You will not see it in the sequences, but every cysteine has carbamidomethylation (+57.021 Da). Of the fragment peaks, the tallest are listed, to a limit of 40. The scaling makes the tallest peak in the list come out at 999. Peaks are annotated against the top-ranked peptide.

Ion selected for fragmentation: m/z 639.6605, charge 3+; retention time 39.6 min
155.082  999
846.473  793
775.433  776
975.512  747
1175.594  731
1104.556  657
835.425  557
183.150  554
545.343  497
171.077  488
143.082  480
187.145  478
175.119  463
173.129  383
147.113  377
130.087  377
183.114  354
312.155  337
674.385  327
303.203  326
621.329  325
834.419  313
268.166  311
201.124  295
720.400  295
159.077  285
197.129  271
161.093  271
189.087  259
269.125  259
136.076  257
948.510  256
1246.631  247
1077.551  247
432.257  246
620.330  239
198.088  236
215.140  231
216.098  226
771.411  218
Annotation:
175.12	y1+
432.26	y3+
545.34	y4+
674.39	y5+
775.43	y6+
846.47	y7+
975.51	y8+
1104.56	y9+
1175.59	y10+
1246.63	y11+
189.09	b2+
171.08	b2-H2O+
161.09	a2+
143.08	internal-AA
155.08	internal-GP
159.08	internal-TG
198.09	internal-GAS-H2O
216.10	internal-GAS
268.17	internal-GPL
Candidate sequences:
1. STGPLGASAAEEATELKER: 99%
Chemical formula: C79H133N23O32
Monoisotopic mass: 1915.9487 Da
Explained intensity: 57%
Backbone bonds with an ion: 11 of 18
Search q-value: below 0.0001
Source protein: Ribosome-binding protein 1 (RRBP1, F7D6B3)
Precursor neutral mass: 1915.960 Da
Order taken from the database: S1-T2, G3-S8, K17-E18

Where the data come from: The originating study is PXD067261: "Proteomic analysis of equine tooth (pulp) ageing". The sample derives from Equus caballus. Recorded for this sample: material: dental pulp of cheek tooth; extract: guanidine hydrochloride extract. The protein sample was treated with trypsin for digestion. Data were collected on Q Exactive HF.